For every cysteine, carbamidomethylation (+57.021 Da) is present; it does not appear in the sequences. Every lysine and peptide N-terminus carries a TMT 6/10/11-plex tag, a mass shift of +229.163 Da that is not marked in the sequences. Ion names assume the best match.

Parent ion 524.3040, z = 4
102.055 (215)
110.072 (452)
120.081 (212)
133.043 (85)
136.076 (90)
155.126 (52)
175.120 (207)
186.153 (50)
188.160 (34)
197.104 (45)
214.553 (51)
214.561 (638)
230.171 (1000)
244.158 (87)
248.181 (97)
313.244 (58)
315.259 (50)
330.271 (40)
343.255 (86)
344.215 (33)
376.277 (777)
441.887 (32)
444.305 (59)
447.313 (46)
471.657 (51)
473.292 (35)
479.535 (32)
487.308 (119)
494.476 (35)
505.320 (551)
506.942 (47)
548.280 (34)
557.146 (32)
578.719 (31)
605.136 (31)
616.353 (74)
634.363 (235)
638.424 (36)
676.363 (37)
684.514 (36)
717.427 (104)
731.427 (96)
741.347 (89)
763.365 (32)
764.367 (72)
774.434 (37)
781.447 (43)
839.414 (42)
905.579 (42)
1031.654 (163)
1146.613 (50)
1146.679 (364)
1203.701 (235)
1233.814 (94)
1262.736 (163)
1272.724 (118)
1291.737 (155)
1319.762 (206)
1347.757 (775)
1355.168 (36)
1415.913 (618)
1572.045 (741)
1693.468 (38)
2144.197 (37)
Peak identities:
imm E 102.055
whole tag 230.171
y2-18(2+) 244.158
a1 315.259
b1 343.255
y1 376.277
b2 444.305
y2-18 487.308
y2 505.320
y3-18 616.353
y3 634.363
b5 1031.654
b6 1146.679
b7 1203.701
b8-18 1272.724
a9 1319.762
b9 1347.757
Leading candidate: LTETKDGSGLEEK
Conf.: 0.99
Lower-ranked matches: none found
Modified residues: only the fixed ones | Formula: C82[13C]12H159N18[15N]3O31 | Monoisotopic mass: 2093.1824 Da | Intensity explained: 50% | Bond coverage: 9 of 12 | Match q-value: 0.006 | Source protein: Nuclear autoantigenic sperm protein (NASP, P49321) | Measured neutral mass: 2093.187 Da | Residues the ladder does not order: E3-K5, S8-G9

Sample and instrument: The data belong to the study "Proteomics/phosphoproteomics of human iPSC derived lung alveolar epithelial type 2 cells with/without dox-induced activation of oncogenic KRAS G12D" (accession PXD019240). The material is from Homo sapiens. Digested with trypsin. The instrument was Q Exactive HF-X. Fragment m/z values are singly charged equivalents where a charge could be assigned, and as recorded otherwise.